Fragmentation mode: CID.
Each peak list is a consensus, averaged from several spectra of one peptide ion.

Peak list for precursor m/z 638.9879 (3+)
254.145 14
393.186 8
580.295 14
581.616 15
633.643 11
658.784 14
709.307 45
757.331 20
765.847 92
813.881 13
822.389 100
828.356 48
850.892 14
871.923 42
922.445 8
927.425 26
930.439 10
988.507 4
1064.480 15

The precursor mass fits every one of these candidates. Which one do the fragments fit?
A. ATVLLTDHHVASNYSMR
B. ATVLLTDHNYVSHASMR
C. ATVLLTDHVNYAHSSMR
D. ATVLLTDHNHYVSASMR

Result: A, ATVLLTDHHVASNYSMR. Count of matched b and y ions: 11 for A, 8 for B, 8 for C and 8 for D.

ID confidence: 99%
Fragment ions: [(822.39, "y14^2"), (765.85, "y13^2"), (828.36, "y7"), (709.31, "y12^2"), (871.92, "y15^2"), (927.43, "y8"), (1064.48, "y9"), (581.62, "y15^3"), (658.78, "y11^2"), (254.15, "b3-18"), (813.88, "y14-17^2"), (922.45, "y16^2"), (393.19, "y3"), (988.51, "b9")]